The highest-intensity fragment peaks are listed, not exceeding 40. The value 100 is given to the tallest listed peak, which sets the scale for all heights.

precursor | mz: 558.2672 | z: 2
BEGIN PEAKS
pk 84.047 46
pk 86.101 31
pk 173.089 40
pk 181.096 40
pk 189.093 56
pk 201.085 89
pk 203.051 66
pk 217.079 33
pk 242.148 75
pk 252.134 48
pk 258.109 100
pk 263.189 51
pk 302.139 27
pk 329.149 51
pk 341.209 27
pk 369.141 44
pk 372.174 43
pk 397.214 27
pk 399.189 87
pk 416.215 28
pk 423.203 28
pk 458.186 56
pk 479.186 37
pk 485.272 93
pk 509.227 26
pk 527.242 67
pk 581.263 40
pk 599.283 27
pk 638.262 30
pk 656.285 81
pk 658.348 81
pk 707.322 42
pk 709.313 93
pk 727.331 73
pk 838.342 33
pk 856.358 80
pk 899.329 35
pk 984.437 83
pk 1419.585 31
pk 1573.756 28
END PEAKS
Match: AEQEPTAEQL (secure)
PTMs: none
Elemental formula: C46H74N12O20
Error: +5.0 ppm
Intensity explained: 47%
Bond coverage: 7 of 9
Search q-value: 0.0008
Neutral mass: 1114.520 Da
Ion assignments: y6 at 658.348, b2 at 201.085, b3 at 329.149, b4 at 458.186, b6 at 656.285, b7 at 727.331, b8 at 856.358, b9 at 984.437, y2-H2O at 242.148, y3-NH3 at 372.174, b7-H2O at 709.313, b8-H2O at 838.342, a2 at 173.089, int(EPTA) at 399.189

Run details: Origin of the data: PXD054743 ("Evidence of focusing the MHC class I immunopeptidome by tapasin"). The sample was taken from Homo sapiens. Conditions of this sample: strain: LCL 721.220; material: B-lymphoblast cell line; genotype: HLA-B*44:02 with tapasin; extract: MHC class I immunoaffinity purified peptides, acid eluted; fraction: 7. The peptides were measured without protease digestion. What were the spectra measured on? TripleTOF 5600.